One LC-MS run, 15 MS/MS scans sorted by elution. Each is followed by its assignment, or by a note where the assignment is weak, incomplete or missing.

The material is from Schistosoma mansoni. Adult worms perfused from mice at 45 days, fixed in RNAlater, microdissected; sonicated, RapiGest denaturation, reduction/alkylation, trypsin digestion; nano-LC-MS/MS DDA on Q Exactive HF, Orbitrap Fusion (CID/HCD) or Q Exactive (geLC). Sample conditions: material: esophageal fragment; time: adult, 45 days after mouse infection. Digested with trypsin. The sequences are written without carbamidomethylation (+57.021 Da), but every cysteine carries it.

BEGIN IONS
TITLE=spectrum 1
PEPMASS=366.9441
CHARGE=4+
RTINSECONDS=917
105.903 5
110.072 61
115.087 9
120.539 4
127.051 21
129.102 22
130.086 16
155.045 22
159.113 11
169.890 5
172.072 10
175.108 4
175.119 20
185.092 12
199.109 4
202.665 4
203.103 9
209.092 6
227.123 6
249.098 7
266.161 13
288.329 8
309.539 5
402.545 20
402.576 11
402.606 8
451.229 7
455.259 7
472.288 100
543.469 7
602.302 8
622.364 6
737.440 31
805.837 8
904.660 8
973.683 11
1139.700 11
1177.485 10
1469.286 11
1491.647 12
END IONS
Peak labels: 175.119 = y1 +R; 472.288 = y4 +PTV; 737.440 = y6 +HK; 172.072 = b2 +GN; 455.259 = y4-17; 155.045 = b2-17; 175.108 = internal-TT-28; 185.092 = internal-TT-18; 199.109 = internal-PT; 203.103 = internal-TT; 266.161 = internal-HK; 110.072 = imm. H
Top candidate: GNTTEPQHKPTVR
ID confidence: probable, 90%

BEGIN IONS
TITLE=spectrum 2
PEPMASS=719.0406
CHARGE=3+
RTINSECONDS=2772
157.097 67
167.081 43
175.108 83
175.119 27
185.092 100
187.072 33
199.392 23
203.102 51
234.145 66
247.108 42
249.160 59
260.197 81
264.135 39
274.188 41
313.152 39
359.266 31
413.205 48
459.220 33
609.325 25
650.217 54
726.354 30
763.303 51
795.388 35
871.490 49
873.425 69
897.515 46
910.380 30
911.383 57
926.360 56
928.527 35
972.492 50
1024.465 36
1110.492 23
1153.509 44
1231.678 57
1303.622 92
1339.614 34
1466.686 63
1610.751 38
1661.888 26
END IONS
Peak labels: 260.197 = y2 +LK; 359.266 = y3 +V; 871.490 = y8; 1231.678 = y11 +FGR; 1661.888 = y15; 203.102 = b2 +TT; 185.092 = b2-18; 313.152 = b3-18; 175.108 = a2
Top candidate: TTQYTETVFGRPAQTDVLK
ID confidence: probable, 90%

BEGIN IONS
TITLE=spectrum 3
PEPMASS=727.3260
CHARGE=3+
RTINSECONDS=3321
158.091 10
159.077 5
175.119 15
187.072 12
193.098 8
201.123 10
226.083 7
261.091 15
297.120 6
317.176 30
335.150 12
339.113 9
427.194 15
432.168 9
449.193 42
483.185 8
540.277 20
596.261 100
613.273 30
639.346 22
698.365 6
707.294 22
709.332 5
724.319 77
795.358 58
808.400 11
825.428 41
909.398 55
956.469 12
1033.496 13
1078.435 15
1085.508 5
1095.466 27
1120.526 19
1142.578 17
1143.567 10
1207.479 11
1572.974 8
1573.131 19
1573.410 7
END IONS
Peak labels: 175.119 = y1 +R; 335.150 = y2 +C; 449.193 = y3 +N; 596.261 = y4 +F; 724.319 = y5 +Q; 795.358 = y6 +A; 909.398 = y7 +N; 1095.466 = y9 +GE; 613.273 = b5; 825.428 = b7 +LV; 956.469 = b8 +M; 1085.508 = b9 +E; 158.091 = y1-17; 432.168 = y3-17; 707.294 = y5-17; 1078.435 = y9-17; 1207.479 = y10-17; 709.332 = b6-17; 808.400 = b7-17; 159.077 = internal-EG-28; 187.072 = internal-EG; 261.091 = internal-ME; 427.194 = internal-PSNQ; 540.277 = internal-PSNQL; 639.346 = internal-PSNQLV
Top candidate: WPSNQLVMEGENAQFNCR
ID confidence: confident, 99%

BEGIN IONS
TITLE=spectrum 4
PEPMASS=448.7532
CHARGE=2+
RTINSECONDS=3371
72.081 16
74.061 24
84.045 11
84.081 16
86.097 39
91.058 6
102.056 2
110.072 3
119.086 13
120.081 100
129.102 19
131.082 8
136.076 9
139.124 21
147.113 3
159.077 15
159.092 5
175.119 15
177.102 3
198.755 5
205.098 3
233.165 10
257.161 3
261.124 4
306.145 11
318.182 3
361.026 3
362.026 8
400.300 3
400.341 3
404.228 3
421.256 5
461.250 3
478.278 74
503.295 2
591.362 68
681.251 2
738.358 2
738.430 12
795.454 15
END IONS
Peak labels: 175.119 = y1 +R; 421.256 = y3 +FV; 478.278 = y4 +G; 591.362 = y5 +L; 738.430 = y6 +F; 795.454 = y7 +G; 159.077 = b2 +TG; 306.145 = b3 +F; 257.161 = y2-17; 404.228 = y3-17; 461.250 = y4-17; 74.061 = a1; 131.082 = a2; 177.102 = internal-GF-28; 205.098 = internal-GF; 318.182 = internal-GFL; 72.081 = imm. V; 86.097 = imm. L/I; 120.081 = imm. F
Top candidate: TGFLGFVR
ID confidence: confident, 99%

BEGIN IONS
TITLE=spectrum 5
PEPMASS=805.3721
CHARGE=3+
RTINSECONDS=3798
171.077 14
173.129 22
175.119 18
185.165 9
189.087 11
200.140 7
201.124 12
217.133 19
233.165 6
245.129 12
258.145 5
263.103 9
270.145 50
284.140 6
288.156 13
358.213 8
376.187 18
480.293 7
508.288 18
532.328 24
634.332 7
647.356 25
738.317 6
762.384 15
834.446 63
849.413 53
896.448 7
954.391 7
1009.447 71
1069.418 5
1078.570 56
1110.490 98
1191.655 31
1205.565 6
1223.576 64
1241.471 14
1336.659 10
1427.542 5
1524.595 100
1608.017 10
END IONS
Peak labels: 738.317 = y6; 954.391 = y8 +TD; 1069.418 = y9 +D; 1241.471 = y11 +GD; 1427.542 = y12 +W; 1524.595 = y13 +P; 189.087 = b2 +ST; 288.156 = b3 +V; 258.145 = y2-18; 171.077 = b2-18; 270.145 = b3-18; 376.187 = internal-IFD
Top candidate: STVIFDVKPWGDDTDMAEMEK
ID confidence: probable, 90%
Further peaks fit a co-eluting peptide: SIAVHPTQPFILTCSDDMLIR (3+, m/z 805.41): 175.119 = y1; 201.124 = b2; 508.288 = b5; 532.328 = y4; 647.356 = y5; 762.384 = y6; 834.446 = b8; 849.413 = y7; 1009.447 = y8; 1078.570 = b10; 1110.490 = y9; 1191.655 = b11; 1223.576 = y10; 1336.659 = y11

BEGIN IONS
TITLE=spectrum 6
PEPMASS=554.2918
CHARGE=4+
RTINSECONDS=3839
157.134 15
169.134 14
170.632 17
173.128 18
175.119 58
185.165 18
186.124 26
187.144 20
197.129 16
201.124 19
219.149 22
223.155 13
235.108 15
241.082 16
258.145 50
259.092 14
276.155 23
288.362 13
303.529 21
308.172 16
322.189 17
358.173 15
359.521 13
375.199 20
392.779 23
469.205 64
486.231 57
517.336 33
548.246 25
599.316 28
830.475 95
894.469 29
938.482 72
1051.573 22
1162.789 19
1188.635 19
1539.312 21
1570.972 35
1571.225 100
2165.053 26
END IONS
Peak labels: 276.155 = y2 +EK; 517.336 = y4 +LK; 938.482 = y7 +YEE; 1051.573 = y8 +I; 1188.635 = y9 +H; 186.124 = b2 +KG; 358.173 = b4 +GD; 486.231 = b5 +Q; 599.316 = b6 +L; 258.145 = y2-18; 469.205 = b5-17; 235.108 = b5-17(2+); 308.172 = internal-AVH
Top candidate: KGGDQLQEAVHIYEELKEK
ID confidence: confident, 99%

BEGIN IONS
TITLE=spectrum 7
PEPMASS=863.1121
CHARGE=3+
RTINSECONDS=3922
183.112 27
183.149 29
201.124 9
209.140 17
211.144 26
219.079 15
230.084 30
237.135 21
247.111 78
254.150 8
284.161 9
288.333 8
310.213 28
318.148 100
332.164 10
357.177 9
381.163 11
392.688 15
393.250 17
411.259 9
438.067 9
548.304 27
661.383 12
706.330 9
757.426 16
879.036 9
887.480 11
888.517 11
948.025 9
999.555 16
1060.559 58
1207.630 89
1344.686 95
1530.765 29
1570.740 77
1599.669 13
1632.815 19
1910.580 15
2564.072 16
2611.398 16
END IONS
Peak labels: 548.304 = y5; 661.383 = y6 +L; 888.517 = y8 +VQ; 1060.559 = y10 +GD; 1207.630 = y11 +F; 1344.686 = y12 +H; 1530.765 = y13 +W; 247.111 = b2 +VM(ox); 318.148 = b3 +A; 183.112 = b2-64; 254.150 = b3-64; 183.149 = internal-PI-28; 201.124 = internal-LS; 211.144 = internal-PI; 219.079 = internal-M(ox)A; 310.213 = internal-PIV; 332.164 = internal-M(ox)AL; 411.259 = internal-PIVT
Top candidate: VM(ox)ALSEPIVTWHFGDVQLSQSVK
ID confidence: probable, 90%

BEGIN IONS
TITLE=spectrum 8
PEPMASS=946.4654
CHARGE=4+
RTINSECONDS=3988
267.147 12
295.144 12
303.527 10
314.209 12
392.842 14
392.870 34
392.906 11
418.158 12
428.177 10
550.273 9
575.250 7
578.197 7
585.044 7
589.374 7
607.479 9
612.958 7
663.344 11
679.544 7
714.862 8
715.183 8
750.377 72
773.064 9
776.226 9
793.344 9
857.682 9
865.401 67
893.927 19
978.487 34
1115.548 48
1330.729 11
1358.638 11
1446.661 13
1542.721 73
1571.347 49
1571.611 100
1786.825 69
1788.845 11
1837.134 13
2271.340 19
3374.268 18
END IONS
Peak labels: 663.344 = y6; 750.377 = y7 +S; 865.401 = y8 +D; 978.487 = y9 +I; 1115.548 = y10 +H; 1358.638 = y12 +NE; 1542.721 = y14 +PS; 1786.825 = y16 +PF; 893.927 = y16(2+); 314.209 = b3 +ILS; 295.144 = internal-FF; 418.158 = internal-SSNE; 428.177 = internal-PSNE
Top candidate: ILSSNEDGKPTFINSVFFPFPSNEHIDSNTSSVR
ID confidence: probable, 90%

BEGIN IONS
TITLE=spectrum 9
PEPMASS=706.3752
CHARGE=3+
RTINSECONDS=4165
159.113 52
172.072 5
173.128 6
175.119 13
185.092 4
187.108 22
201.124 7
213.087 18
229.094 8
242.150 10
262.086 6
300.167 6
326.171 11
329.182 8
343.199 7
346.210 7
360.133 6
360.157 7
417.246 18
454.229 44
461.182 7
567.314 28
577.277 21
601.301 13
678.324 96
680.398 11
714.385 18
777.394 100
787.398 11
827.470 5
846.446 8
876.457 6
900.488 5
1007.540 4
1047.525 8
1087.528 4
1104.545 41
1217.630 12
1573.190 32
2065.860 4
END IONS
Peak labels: 346.210 = y3 +QAK; 417.246 = y4 +A; 577.277 = y5 +C; 678.324 = y6 +T; 777.394 = y7 +V; 876.457 = y8 +V; 1047.525 = y10 +GN; 1104.545 = y11 +G; 1217.630 = y12 +I; 187.108 = b2 +SV; 787.398 = b7; 900.488 = b8 +I; 201.124 = y2-17; 329.182 = y3-17; 1087.528 = y11-17; 159.113 = a2; 172.072 = internal-GN; 185.092 = internal-PD-28; 213.087 = internal-PD; 229.094 = internal-GGN; 242.150 = internal-LQ; 262.086 = internal-TC; 326.171 = internal-PDL; 360.133 = internal-CAQ; 360.157 = internal-FPD; 454.229 = internal-PDLQ; 461.182 = internal-TCAQ; 567.314 = internal-PDLQI; 680.398 = internal-PDLQII
Top candidate: SVFPDLQIIGGNVVTCAQAK
ID confidence: confident, 99%

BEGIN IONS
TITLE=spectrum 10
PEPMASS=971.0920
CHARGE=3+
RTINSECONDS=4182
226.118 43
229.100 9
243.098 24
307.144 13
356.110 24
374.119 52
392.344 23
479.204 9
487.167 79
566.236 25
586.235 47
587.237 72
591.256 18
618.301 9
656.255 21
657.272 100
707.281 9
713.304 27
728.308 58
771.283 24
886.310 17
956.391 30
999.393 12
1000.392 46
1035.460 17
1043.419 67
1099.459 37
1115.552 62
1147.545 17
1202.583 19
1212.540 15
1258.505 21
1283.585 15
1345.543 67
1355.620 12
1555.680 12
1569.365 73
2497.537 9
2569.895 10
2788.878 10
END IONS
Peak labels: 479.204 = y4; 566.236 = y5 +S; 713.304 = y6 +F; 956.391 = y8 +NE; 1043.419 = y9 +S; 586.235 = y10(2+) +Q; 1258.505 = y11 +S; 1345.543 = y12 +S; 1555.680 = y14 +PI; 226.118 = b3-18
Top candidate: GSVYPMFNDFPTPISSQSNEFSGSCR
ID confidence: probable, 90%

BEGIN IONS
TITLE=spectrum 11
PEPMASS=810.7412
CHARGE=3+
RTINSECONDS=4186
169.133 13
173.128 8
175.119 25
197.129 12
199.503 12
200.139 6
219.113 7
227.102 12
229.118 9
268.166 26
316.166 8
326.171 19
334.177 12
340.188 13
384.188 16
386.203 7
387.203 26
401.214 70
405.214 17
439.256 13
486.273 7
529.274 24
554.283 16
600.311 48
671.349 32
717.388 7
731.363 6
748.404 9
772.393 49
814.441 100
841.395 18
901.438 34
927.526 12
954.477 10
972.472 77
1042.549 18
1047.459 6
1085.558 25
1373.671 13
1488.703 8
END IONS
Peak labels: 175.119 = y1 +R; 401.214 = y3 +PE; 529.274 = y4 +Q; 600.311 = y5 +A; 671.349 = y6 +A; 772.393 = y7 +T; 901.438 = y8 +E; 972.472 = y9 +A; 1085.558 = y10 +L; 384.188 = y3-17; 268.166 = b3-18; 486.273 = b5-18; 169.133 = internal-PV-28; 197.129 = internal-PV; 219.113 = internal-FA; 227.102 = internal-PE; 229.118 = internal-VE; 316.166 = internal-FAP; 326.171 = internal-PVE; 334.177 = internal-SVF; 405.214 = internal-SVFA; 439.256 = internal-PVEL; 554.283 = internal-PVELD
Top candidate: VSVFAPVELDSEALAETAAQPER as its M+1 isotope
ID confidence: probable, 90%

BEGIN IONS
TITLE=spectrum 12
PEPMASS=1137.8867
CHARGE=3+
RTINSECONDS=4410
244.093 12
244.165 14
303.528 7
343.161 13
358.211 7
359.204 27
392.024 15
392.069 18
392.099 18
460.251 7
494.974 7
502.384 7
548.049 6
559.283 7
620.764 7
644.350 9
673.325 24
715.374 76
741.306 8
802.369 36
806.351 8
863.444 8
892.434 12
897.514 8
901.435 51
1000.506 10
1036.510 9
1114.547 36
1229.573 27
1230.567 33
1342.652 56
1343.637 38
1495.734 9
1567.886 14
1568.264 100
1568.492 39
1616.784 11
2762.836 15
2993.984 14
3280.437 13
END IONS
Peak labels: 244.165 = y2 +PK; 358.211 = y3 +N; 559.283 = y5 +SN; 673.325 = y6 +N; 802.369 = y7 +E; 901.435 = y8 +V; 1000.506 = y9 +V; 1114.547 = y10 +N; 1229.573 = y11 +D; 1342.652 = y12 +L; 806.351 = b8; 343.161 = internal-LDN; 1230.567 = y11 iso1
Top candidate: MSGCLSGLSAHQLGGQVISSVLDNVVENSNNPK
ID confidence: probable, 90%

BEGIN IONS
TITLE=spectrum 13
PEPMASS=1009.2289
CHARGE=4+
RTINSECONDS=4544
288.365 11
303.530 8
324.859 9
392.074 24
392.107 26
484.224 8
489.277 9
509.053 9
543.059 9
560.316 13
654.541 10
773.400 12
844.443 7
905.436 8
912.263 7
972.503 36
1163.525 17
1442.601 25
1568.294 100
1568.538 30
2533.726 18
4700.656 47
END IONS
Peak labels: 489.277 = y4; 560.316 = y5 +A; 905.436 = y8 +SEE; 1163.525 = y10 +EE; 773.400 = b6; 844.443 = b7 +A; 972.503 = b8 +Q
Top candidate: NRFNLQAQLTSLQMDYDNLQAKYDEESEEASNLR
ID confidence: possible, 60%

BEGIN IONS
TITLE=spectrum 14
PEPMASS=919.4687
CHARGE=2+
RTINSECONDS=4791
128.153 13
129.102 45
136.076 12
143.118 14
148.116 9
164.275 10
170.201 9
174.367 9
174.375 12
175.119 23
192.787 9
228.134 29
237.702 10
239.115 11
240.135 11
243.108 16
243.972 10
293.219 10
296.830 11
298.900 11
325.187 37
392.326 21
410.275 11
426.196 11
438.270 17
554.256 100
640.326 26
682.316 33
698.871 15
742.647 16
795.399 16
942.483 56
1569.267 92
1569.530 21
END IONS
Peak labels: 942.483 = y10; 426.196 = b4; 554.256 = b5 +Q; 682.316 = b6 +Q; 795.399 = b7 +I; 228.134 = y2-18; 325.187 = internal-PGIG; 438.270 = internal-PGIGI
Top candidate: (pyro)-QSINQQITPGIGISDGNI
ID confidence: probable, 90%

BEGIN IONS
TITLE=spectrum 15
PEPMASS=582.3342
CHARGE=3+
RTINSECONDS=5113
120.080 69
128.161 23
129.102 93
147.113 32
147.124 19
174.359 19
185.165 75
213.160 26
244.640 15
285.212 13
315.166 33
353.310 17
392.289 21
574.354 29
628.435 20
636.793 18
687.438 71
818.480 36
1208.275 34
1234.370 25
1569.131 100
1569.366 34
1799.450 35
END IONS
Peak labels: 147.113 = y1 +K; 574.354 = y5; 687.438 = y6 +I; 818.480 = y7 +M; 213.160 = b2 +VL; 129.102 = y1-18; 185.165 = a2; 315.166 = internal-ISN
Top candidate: VLLTNLGSEMISNLLK
ID confidence: probable, 90%